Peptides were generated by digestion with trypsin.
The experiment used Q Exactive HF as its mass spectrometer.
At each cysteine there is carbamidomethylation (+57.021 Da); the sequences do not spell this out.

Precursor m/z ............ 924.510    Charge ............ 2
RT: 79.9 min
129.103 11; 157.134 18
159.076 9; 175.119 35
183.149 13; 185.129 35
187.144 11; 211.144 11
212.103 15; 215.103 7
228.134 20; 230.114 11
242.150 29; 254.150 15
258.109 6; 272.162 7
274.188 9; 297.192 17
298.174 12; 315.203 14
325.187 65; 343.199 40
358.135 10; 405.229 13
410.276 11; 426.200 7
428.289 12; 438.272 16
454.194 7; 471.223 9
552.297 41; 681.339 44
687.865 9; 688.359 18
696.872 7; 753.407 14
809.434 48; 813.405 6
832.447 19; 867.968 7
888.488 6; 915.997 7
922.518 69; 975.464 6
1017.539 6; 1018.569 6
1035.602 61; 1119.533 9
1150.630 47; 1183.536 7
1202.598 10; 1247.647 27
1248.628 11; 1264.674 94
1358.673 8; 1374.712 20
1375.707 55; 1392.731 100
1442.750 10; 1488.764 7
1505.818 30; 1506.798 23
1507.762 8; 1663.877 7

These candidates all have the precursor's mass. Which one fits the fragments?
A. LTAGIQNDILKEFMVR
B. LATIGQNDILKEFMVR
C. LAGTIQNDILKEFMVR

C, namely LAGTIQNDILKEFMVR. The matched b and y ions number 17 for A, 17 for B and 21 for C.

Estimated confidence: almost certain, 99%
What each peak is:
a2 157.134
int. GT 159.076
y1 175.119
b2 185.129
int. AGT-H2O 212.103
int. AGT 230.114
b3 242.150
int. GTI-H2O 254.150
int. GTI 272.162
y2 274.188
a4 315.203
b4-H2O 325.187
b4 343.199
int. QND 358.135
y3 405.229
b5-H2O 438.272
int. IQND 471.223
y4 552.297
y5 681.339
y11-H2O^2+ 687.865
y11-NH3^2+ 688.359
y11^2+ 696.872
y12^2+ 753.407
y6 809.434
b8 813.405
y14^2+ 832.447
y15^2+ 867.968
p-NH3^2+ 915.997
y7 922.518
y8-NH3 1018.569
y8 1035.602
y9 1150.630
y10-NH3 1247.647
y10 1264.674
y11-H2O 1374.712
y11-NH3 1375.707
y11 1392.731
y12 1505.818
y14 1663.877